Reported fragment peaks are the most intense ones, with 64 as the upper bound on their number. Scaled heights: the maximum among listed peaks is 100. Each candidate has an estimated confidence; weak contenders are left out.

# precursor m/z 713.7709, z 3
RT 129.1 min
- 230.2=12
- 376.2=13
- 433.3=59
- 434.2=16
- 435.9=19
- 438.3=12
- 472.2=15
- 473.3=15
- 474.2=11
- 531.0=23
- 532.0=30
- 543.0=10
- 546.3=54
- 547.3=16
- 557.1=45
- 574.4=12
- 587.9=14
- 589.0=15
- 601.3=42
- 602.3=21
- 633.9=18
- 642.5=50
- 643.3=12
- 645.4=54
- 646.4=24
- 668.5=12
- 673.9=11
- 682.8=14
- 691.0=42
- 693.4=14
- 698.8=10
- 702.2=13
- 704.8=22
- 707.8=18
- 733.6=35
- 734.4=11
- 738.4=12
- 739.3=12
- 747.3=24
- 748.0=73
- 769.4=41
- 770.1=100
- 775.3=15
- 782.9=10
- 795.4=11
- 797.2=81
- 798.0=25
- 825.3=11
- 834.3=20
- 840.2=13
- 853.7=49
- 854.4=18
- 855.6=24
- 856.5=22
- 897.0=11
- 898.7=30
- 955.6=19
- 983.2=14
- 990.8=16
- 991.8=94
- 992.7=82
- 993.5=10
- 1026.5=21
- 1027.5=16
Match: [TMT6plex]-IEEIRLEGNPIVLGK[TMT6plex] at M+1
Match confidence: 90%
Other contenders: none close
PTMs: a TMT 6/10/11-plex tag on the N-terminus and a TMT 6/10/11-plex tag on K15; Formula: C91[13C]8H170N22[15N]2O27; Theoretical neutral mass: 2137.2876 Da; Intensity explained: 43%; Bonds covered: 11 of 14; From protein: Mimecan (OGN, P20774); Organism: Homo sapiens; Residues whose order the peaks leave open: I4-R5, L6-E7, G8-N9
Fragment assignments:
- 230.2=12 [none]
- 376.2=13 [y1]
- 433.3=59 [y2]
- 434.2=16 [y2+i]
- 435.9=19 [b5²⁺]
- 438.3=12 [none]
- 472.2=15 [b2]
- 473.3=15 [none]
- 474.2=11 [none]
- 531.0=23 [none]
- 532.0=30 [none]
- 543.0=10 [none]
- 546.3=54 [y3]
- 547.3=16 [y3+i]
- 557.1=45 [b7²⁺]
- 574.4=12 [none]
- 587.9=14 [none]
- 589.0=15 [none]
- 601.3=42 [b3]
- 602.3=21 [b3+i]
- 633.9=18 [none]
- 642.5=50 [b9²⁺]
- 643.3=12 [none]
- 645.4=54 [y4]
- 646.4=24 [y4+i]
- 668.5=12 [none]
- 673.9=11 [none]
- 682.8=14 [none]
- 691.0=42 [b10²⁺]
- 693.4=14 [none]
- 698.8=10 [none]
- 702.2=13 [none]
- 704.8=22 [none]
- 707.8=18 [none]
- 733.6=35 [none]
- 734.4=11 [none]
- 738.4=12 [b11-H2O²⁺]
- 739.3=12 [none]
- 747.3=24 [none]
- 748.0=73 [none]
- 769.4=41 [y12²⁺]
- 770.1=100 [none]
- 775.3=15 [none]
- 782.9=10 [none]
- 795.4=11 [none]
- 797.2=81 [b12²⁺]
- 798.0=25 [none]
- 825.3=11 [none]
- 834.3=20 [none]
- 840.2=13 [none]
- 853.7=49 [b13²⁺]
- 854.4=18 [none]
- 855.6=24 [y6]
- 856.5=22 [none]
- 897.0=11 [none]
- 898.7=30 [y14²⁺]
- 955.6=19 [a6]
- 983.2=14 [none]
- 990.8=16 [none]
- 991.8=94 [none]
- 992.7=82 [none]
- 993.5=10 [none]
- 1026.5=21 [none]
- 1027.5=16 [none]

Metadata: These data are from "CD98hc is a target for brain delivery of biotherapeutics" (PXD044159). Sample source (organism): Homo sapiens. The study engineers an Fc-based transport vehicle binding CD98hc (SLC3A2) to carry antibodies across the blood-brain barrier, and characterises its kinetics and biodistribution in knock-in mice and cynomolgus monkeys. These runs are TMT-multiplexed proteomics of isolated brain vessels (capillaries), likely used to profile membrane transporter targets such as CD98hc at the blood-brain barrier. The runs are two TMT sets, each split into 8 high-pH fractions. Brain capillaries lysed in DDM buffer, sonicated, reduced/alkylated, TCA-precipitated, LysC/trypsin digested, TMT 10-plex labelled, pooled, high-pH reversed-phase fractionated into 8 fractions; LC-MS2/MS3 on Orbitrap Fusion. Digestion of the proteins employed trypsin. These are CID spectra acquired on Orbitrap Fusion. Expect fragment mass errors of up to 0.5 m/z.